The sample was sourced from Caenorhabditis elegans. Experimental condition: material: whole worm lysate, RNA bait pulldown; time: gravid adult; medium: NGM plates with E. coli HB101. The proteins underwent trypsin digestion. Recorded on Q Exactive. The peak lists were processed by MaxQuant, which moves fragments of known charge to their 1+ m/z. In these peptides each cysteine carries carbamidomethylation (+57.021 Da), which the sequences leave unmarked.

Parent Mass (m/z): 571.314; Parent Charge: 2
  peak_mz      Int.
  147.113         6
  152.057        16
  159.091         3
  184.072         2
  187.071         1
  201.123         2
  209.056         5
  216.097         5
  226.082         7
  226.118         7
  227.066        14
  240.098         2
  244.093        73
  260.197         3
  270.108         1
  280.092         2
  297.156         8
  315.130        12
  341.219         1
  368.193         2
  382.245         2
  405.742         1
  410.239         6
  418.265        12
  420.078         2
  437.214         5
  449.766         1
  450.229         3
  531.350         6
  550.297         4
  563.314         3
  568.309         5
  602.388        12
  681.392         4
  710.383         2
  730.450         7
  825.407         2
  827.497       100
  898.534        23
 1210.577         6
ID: DQAPQAISALK 99%
PTMs: none | Theoretical neutral mass: 1140.6139 Da | Intensity explained: 82% | Bonds covered: 8 of 10 | Protein match: Ribosomal L1 domain-containing protein (CELE_F53F4.11, Q20720) | Protein positions: 174-184 | Species: Caenorhabditis elegans | Stretches of unproven order: D1-Q2, S8-A9
Peak labels: 147.113 is y_1, 201.123 is internal IS, 216.097 is a_2, 226.082 is b_2-H2O, 226.118 is internal PQ, 227.066 is b_2-NH3, 244.093 is b_2, 260.197 is y_2, 297.156 is internal QAP, 315.130 is b_3, 368.193 is internal APQA, 405.742 is y_8-NH3^2+, 410.239 is internal PQAI, 418.265 is y_4, 531.350 is y_5, 568.309 is internal PQAISA, 602.388 is y_6, 730.450 is y_7, 827.497 is y_8, 898.534 is y_9